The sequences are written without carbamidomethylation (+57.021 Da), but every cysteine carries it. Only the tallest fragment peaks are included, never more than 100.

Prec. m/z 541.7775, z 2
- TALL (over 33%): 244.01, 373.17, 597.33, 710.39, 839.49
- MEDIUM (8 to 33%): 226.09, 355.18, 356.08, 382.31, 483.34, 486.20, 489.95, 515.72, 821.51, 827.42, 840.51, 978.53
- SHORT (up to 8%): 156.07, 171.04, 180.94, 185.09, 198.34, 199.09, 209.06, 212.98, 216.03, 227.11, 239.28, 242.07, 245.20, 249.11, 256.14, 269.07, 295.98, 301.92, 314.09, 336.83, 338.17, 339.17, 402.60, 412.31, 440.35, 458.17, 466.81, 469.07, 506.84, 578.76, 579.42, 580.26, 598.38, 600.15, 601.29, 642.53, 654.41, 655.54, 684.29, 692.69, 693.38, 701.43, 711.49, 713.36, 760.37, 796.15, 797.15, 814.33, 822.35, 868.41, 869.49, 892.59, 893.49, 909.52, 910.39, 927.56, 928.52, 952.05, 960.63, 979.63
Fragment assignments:
m/z 156.07: y1 +H
m/z 269.07: y2 +I
m/z 382.31: y3 +I
m/z 483.34: y4 +T
m/z 597.33: y5 +N
m/z 710.39: y6 +I
m/z 839.49: y7 +E
m/z 244.01: b2 +NE
m/z 373.17: b3 +E
m/z 486.20: b4 +I
m/z 701.43: b6 +NT
m/z 814.33: b7 +I
m/z 927.56: b8 +I
m/z 579.42: y5-H2O
m/z 693.38: y6-NH3
m/z 821.51: y7-H2O
m/z 226.09: b2-H2O
m/z 355.18: b3-H2O
m/z 684.29: b6-NH3
m/z 909.52: b8-H2O
m/z 910.39: b8-NH3
m/z 216.03: a2
m/z 598.38: y5 M+1
m/z 711.49: y6 M+1
m/z 840.51: y7 M+1
m/z 928.52: b8 M+1
First choice: NEEINTIIH (very high, 99%)
Elemental formula: C46H75N13O17; Calculated monoisotopic mass: 1081.5404 Da; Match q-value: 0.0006; Protein match: DNA topoisomerase 4 subunit B (parE, Q59192); Measured neutral mass: 1081.540 Da

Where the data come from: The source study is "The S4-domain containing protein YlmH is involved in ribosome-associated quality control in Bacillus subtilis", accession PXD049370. Source species: Bacillus subtilis subsp. subtilis str. 168. Protease used: trypsin. Instrument for these spectra: Q Exactive Plus. Low-resolution MS/MS; allow 0.5 m/z on fragment masses.